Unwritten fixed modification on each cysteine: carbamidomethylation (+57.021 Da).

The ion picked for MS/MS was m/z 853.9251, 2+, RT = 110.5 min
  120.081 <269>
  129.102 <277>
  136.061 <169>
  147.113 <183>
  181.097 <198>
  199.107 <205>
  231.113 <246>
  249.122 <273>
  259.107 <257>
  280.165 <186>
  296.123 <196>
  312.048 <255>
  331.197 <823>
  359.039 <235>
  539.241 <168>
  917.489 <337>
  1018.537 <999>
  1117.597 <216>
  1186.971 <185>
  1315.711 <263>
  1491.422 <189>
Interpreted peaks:
immonium F: 120.08
y1-H2O: 129.10
y1: 147.11
internal-PT-H2O: 181.10
internal-PT: 199.11
a2: 249.12
b2-H2O: 259.11
y3: 331.20
y9: 917.49
y10: 1018.54
y11: 1117.60
y13: 1315.71
Sequences that fit:
1. EFDPTVTDASLSLPSK | fairly confident, 90%
Modifications: none
Formula: C75H119N17O28
Intensity explained: 70%
Bond coverage: 6 of 15
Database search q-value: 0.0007
Measured neutral mass: 1705.836 Da
Order not shown by the fragments: E1-D3, P4-T5, D8-L13, P14-S15

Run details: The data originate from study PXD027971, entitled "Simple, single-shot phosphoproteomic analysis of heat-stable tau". The study's record names Macaca mulatta and Rattus norvegicus. Recorded for this sample: material: dorsolateral prefrontal cortex; time: 7 years of age; age group: young; extract: heat-stable fraction, total lysate (unenriched). Protein digestion was performed with trypsin. The peptides were measured on Q Exactive.